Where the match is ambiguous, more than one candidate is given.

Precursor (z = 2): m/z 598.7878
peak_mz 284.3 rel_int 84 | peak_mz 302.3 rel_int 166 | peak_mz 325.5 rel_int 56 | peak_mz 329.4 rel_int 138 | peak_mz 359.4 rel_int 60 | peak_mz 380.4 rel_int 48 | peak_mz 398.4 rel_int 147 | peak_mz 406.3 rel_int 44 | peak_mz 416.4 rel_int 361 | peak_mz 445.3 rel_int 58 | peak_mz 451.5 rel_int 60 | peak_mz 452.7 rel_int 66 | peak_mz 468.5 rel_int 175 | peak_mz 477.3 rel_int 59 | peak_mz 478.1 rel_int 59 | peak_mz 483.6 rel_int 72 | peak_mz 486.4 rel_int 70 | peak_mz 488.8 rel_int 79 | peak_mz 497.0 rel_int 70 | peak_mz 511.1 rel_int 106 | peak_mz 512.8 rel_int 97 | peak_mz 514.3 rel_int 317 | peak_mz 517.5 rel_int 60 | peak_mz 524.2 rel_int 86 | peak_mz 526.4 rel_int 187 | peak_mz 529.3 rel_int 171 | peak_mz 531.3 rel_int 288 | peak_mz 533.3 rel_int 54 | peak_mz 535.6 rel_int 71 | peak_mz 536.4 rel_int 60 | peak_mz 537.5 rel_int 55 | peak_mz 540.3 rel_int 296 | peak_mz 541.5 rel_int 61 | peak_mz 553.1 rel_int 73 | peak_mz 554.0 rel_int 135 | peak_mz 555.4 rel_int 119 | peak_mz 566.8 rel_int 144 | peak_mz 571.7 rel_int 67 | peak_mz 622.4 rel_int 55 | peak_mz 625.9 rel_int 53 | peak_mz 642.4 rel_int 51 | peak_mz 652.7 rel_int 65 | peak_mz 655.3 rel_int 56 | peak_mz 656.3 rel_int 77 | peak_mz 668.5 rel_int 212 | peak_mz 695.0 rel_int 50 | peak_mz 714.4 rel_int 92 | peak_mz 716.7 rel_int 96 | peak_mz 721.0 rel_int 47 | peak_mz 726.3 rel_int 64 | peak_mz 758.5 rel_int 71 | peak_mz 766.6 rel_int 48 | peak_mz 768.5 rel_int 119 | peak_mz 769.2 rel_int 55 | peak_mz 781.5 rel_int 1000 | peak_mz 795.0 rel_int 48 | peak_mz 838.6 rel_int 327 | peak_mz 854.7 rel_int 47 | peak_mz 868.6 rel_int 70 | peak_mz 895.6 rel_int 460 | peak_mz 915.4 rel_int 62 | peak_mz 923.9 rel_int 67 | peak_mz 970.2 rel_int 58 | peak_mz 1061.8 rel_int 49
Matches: {"C[Carbamidomethyl]PAPELLGGPSV": "almost certain, 99%"}
PTMs: carbamidomethylation on C1
Calculated mass: 1195.5907 Da
Neutral mass: 1195.561 Da
Cleavage: one end was not made by the enzyme
Stretches of unproven order: C1-A3, P4-E5, P10-V12
Ions assigned: 284.3 (y3-H2O), 302.3 (y3), 329.4 (b3), 359.4 (y4), 398.4 (a4 or y5-H2O), 416.4 (y5), 529.3 (y6), 555.4 (b5), 668.5 (b6), 781.5 (b7), 838.6 (b8), 868.6 (y9), 895.6 (b9)

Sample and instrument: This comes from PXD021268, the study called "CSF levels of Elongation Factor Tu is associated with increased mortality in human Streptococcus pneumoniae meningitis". The sample comes from Homo sapiens. Experimental condition: material: cerebrospinal fluid; clinical group: pneumococcal meningitis; time: hospital admission, before antibiotics. Digestion: trypsin. The peptide ions were fragmented by CID; the mass spectrometer was LTQ Orbitrap. Expect fragment mass errors of up to 0.5 m/z.